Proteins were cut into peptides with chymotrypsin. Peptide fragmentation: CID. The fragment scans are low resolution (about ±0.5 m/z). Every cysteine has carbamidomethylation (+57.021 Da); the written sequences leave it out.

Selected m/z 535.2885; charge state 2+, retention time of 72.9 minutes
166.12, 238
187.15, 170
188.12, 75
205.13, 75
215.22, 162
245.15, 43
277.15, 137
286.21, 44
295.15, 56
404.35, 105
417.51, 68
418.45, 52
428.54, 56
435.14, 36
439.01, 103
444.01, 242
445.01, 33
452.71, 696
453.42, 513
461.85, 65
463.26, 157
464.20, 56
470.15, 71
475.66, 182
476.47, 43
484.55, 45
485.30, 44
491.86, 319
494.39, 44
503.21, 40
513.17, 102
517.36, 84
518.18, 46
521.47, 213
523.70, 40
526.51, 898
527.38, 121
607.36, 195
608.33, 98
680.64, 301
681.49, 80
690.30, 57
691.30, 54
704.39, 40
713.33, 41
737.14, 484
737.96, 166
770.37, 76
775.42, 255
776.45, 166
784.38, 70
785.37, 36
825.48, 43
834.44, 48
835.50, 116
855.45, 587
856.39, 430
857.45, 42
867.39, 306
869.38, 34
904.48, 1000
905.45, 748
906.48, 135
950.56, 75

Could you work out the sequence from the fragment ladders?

Precursor at m/z 535.2885 and 2+, hence neutral mass 1068.562 Da.

y ions, from the C-terminus, starting at water plus a proton (19.018):
y1 166.12: +147.10 = F
y2 295.15: +129.03 = E
y4 463.26: +168.11 = a gap that may be A + P (this step gives no order)
y6 713.33: +250.07 = a gap that may be H + L/I, or S + Y (this step gives no order)
y7 784.38: +71.05 = A
y8 855.45: +71.07 = A
From the last y ion up to MH+: 214.12 = a gap that may be D + V, or L/I + T (this step gives no order)

b series, N-terminal residue first, counted from a proton (1.007):
b2 215.22: +214.21 = a gap that may be D + V, or L/I + T (this step gives no order)
b3 286.21: +70.99 = A
b5 494.39: +208.18 = a gap that may be A + H (this step gives no order)
b6 607.36: +112.97 = L/I
b7 704.39: +97.03 = P
b8 775.42: +71.03 = A
b9 904.48: +129.06 = E
Delta (MH+ - H2O - last b): 147.08 = F

Joining the ladders at b 494.39 and y 713.33: 137.14 = H

So far the sequence reads [214.21]AAHLPAEF, with masses in place of the unread parts. Each L may be isoleucine.

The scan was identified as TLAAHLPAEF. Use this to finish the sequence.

TL weighs 214.132, for the gap of 214.21.
Calculated mass 1068.560 Da; observed 1068.562 Da.

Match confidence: confident
Peak labels: 166.12 -> y1, 295.15 -> y2, 463.26 -> y4, 713.33 -> y6, 784.38 -> y7, 855.45 -> y8, 215.22 -> b2, 286.21 -> b3, 494.39 -> b5, 607.36 -> b6, 704.39 -> b7, 775.42 -> b8, 904.48 -> b9, 452.71 -> b9++, 277.15 -> y2-H2O, 950.56 -> y9-H2O, 187.15 -> a2, 526.51 -> precursor-H2O++, 464.20 -> y4 M+1, 608.33 -> b6 M+1, 776.45 -> b8 M+1, 785.37 -> y7 M+1